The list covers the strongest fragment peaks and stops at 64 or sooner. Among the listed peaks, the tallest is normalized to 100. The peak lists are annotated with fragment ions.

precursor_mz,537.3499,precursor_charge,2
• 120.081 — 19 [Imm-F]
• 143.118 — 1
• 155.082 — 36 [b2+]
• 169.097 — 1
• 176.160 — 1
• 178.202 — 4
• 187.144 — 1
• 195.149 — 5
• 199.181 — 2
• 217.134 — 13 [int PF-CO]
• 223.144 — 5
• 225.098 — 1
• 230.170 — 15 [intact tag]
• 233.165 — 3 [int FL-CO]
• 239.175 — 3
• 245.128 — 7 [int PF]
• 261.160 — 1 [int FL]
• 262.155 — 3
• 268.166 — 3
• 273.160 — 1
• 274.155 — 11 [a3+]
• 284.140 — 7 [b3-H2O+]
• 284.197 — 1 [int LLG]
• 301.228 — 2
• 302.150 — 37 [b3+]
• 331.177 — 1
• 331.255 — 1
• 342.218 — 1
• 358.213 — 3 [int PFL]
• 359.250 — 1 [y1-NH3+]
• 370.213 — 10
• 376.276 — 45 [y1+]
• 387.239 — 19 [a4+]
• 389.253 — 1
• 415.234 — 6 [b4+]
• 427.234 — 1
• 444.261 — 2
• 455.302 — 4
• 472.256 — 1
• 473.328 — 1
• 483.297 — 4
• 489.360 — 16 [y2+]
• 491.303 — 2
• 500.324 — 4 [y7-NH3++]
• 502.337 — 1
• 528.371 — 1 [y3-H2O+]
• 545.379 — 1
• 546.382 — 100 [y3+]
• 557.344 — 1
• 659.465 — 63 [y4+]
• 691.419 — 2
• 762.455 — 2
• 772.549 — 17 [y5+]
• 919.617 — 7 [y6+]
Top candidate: GPFLLGIK[TMT6plex], probability 99%
Chemical formula: C50[13C]4H89N10[15N]O11
Explained intensity: 86%
Species: Mus musculus
Measured neutral mass: 1072.685 Da

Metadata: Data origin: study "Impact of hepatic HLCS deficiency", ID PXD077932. Source organism: Mus musculus. Sample details: run type: fraction series; material: liver; genotype: Hlcs floxed; time: 24 h fasted; tmt mix: eGFP-injected control and iCre-injected Hlcs liver knockout; fraction: 11. Protease: trypsin. MS/MS on Orbitrap Fusion Lumos, fragmentation by HCD.